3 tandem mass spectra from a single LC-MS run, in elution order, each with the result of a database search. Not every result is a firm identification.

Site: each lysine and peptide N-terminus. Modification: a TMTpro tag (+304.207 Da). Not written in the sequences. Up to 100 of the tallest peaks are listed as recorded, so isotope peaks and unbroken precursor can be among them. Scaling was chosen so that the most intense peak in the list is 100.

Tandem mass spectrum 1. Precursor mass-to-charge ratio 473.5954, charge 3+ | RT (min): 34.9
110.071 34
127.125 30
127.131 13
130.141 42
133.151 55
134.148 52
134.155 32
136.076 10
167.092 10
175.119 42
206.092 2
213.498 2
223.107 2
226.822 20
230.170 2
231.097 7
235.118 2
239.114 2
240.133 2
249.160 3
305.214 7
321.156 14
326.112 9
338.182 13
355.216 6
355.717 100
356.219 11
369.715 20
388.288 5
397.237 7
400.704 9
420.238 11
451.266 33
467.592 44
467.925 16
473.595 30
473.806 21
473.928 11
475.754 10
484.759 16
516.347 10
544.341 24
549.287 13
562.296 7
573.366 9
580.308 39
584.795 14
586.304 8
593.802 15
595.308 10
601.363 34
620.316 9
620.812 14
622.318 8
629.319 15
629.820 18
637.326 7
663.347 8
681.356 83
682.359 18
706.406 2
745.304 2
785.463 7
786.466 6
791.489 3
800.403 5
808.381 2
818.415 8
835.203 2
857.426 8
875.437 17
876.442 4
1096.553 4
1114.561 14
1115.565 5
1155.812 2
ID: NRYTELYR (high, 85%)
Chemical formula: C57[13C]7H100N16[15N]2O18 | Species: Bdellovibrio bacteriovorus
Annotated peaks: 127.125 -> reporter ion; 127.131 -> reporter ion; 130.141 -> reporter ion; 133.151 -> reporter ion; 134.148 -> reporter ion; 134.155 -> reporter ion; 136.076 -> immonium Y; 175.119 -> y1; 231.097 -> int TE; 305.214 -> whole tag; 321.156 -> y2-17; 338.182 -> y2; 369.715 -> b3(2+); 420.238 -> b4(2+); 451.266 -> y3; 467.592 -> precursor-18(3+); 467.925 -> precursor-18(3+)+i; 473.595 -> precursor(3+); 473.928 -> precursor(3+)+i; 475.754 -> b5-18(2+); 484.759 -> b5(2+); 562.296 -> y4-18; 580.308 -> y4; 663.347 -> y5-18; 681.356 -> y5; 682.359 -> y5+i

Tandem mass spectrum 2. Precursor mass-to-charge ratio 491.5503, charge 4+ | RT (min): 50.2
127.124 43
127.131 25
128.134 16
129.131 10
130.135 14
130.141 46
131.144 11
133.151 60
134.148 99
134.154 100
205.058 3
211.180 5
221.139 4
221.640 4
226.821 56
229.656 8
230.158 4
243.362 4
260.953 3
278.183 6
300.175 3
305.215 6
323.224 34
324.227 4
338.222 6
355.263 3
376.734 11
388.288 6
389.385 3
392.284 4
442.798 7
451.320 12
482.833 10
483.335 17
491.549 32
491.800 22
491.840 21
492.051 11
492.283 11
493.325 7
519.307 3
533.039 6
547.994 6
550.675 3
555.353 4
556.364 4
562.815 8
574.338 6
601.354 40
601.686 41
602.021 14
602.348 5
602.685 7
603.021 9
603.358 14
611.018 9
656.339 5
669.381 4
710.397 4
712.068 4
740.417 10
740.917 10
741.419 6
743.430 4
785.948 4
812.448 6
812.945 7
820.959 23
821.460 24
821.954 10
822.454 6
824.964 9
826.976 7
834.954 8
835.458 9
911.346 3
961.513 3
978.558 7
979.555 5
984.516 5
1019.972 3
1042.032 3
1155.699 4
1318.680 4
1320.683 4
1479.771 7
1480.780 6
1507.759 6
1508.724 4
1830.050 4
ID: unassigned

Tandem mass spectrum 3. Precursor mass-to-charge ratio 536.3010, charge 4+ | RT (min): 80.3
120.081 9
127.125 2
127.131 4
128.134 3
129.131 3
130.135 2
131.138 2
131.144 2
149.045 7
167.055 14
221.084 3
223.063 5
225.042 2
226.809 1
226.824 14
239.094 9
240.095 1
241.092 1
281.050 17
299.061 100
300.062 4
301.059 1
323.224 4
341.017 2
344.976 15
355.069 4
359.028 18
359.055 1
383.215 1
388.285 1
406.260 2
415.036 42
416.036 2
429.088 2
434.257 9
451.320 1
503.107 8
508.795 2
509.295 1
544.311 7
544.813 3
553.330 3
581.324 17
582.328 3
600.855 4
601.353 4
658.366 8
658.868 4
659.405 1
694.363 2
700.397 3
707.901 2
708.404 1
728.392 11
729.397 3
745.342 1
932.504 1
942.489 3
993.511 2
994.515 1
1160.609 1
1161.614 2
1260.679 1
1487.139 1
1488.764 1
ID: EFFQQLYFVANK (low, 40%)
Annotated peaks: 120.081 -> immonium F; 127.125 -> reporter ion; 127.131 -> reporter ion; 128.134 -> reporter ion; 129.131 -> reporter ion; 130.135 -> reporter ion; 131.138 -> reporter ion; 131.144 -> reporter ion; 406.260 -> a1; 434.257 -> b1; 451.320 -> y1; 553.330 -> a2; 581.324 -> b2; 582.328 -> b2+i; 700.397 -> a3; 707.901 -> y9(2+); 708.404 -> y9(2+)+i; 728.392 -> b3; 729.397 -> b3+i

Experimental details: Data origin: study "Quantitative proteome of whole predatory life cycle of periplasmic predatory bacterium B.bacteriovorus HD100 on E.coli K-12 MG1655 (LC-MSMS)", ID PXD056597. The analysed material came from Bdellovibrio bacteriovorus HD100. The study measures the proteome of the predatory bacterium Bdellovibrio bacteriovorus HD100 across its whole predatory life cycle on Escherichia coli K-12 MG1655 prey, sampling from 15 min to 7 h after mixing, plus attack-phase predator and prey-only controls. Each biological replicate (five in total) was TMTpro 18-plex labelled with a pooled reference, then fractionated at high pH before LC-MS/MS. Experimental condition: strain: HD100 and K-12 MG1655; material: cell pellet; genotype: wild type; medium: Ca/HEPES buffer. The digest was prepared with trypsin. Spectra from Orbitrap Fusion Lumos.